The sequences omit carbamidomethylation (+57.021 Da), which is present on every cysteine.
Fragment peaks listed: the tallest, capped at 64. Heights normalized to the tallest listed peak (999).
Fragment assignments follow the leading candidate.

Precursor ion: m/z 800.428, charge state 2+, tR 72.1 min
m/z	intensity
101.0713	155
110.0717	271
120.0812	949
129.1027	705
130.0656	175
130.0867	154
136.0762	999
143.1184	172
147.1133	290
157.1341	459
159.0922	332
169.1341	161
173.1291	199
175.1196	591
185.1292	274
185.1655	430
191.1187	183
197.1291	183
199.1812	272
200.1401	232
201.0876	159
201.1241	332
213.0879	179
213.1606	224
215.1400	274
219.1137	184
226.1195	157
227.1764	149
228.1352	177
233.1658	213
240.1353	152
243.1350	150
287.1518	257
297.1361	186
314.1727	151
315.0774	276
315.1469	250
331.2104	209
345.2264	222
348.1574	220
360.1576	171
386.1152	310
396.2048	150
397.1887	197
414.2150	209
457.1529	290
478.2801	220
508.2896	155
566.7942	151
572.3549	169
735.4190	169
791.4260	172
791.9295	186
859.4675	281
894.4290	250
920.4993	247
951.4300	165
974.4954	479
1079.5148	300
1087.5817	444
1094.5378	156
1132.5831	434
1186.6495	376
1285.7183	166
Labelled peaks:
ion	m/z
y1 +R	175.1196
y3 +LG	345.2264
y5 +QV	572.3549
y8 +ATD	859.4675
y9 +D	974.4954
y10 +I	1087.5817
y11 +V	1186.6495
y12 +V	1285.7183
b2 +QW	315.1469
b3 +V	414.2150
b2-H2O	297.1361
b3-H2O	396.2048
b3-NH3	397.1887
a1	101.0713
a2	287.1518
precursor-H2O^2+	791.4260
immonium W	159.0922
precursor-H2O^2+ M+1	791.9295
Proposed sequence: QWVVIDATDQVLGR
Match confidence: 99%
Modifications: none | Monoisotopic mass: 1598.8417 Da | Explained intensity: 28% | Backbone bonds with an ion: 8 of 13 | Order not fixed by the main ion series: Q1-W2, A7-D9, Q10-V11, L12-G13
Further peaks fit a co-eluting peptide: ALEQLNAVIAENPDNANLYGLR (3+, m/z 800.08): b2 185.1292, b3 314.1727, y4 508.2896, y6 735.4190, y8 920.4993, y10 1132.5831

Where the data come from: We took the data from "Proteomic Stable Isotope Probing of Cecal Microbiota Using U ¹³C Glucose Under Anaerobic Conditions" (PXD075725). Sample conditions: organism: mouse cecal microbiota; treatment: 100% U-13C glucose labelling; medium: deoxygenated M9 medium with 0.3 g/L sodium thioglycolate; setting: anaerobic incubation. Peptides were produced with trypsin as the protease. For these measurements the instrument was Orbitrap Fusion Lumos and fragmentation was done by HCD.